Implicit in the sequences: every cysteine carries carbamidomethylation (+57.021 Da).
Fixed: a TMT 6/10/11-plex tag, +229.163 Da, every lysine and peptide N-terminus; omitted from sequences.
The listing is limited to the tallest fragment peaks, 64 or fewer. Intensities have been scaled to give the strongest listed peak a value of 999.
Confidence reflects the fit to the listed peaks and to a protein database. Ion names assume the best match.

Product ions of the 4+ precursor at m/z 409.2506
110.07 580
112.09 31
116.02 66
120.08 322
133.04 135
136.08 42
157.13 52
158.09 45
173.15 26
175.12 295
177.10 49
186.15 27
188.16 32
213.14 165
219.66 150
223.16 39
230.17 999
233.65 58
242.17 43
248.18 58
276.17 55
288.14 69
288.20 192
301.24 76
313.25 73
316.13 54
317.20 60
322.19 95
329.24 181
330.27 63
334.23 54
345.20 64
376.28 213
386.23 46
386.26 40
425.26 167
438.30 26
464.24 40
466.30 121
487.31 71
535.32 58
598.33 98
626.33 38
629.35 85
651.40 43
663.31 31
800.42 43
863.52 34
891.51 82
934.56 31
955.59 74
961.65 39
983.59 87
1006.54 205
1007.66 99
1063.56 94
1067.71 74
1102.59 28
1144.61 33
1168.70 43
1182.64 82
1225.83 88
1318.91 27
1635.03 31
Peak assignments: 110.07 = imm. H; 120.08 = imm. F; 133.04 = imm. C(cam); 230.17 = whole tag; 233.65 = b2 2+; 301.24 = a1; 329.24 = b1; 376.28 = y1; 438.30 = a2; 466.30 = b2; 487.31 = y2-NH3; 598.33 = a3; 626.33 = b3; 651.40 = y3; 955.59 = a4; 983.59 = b4; 1168.70 = y5
Plausible peptides:
1) VHCKFQK 98%
Elemental formula: C66[13C]12H127N16[15N]3O16S | Calculated monoisotopic mass: 1632.9743 Da | Share of listed intensity explained: 49% | Order taken from the database: F5-Q6

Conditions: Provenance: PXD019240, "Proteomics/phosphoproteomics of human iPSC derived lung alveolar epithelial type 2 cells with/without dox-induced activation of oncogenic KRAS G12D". The origin of the sample is Homo sapiens. The proteins had been digested by trypsin. What were the spectra measured on? Q Exactive HF-X. Processing: isotope clusters collapsed and converted to charge 1; other peaks left as measured.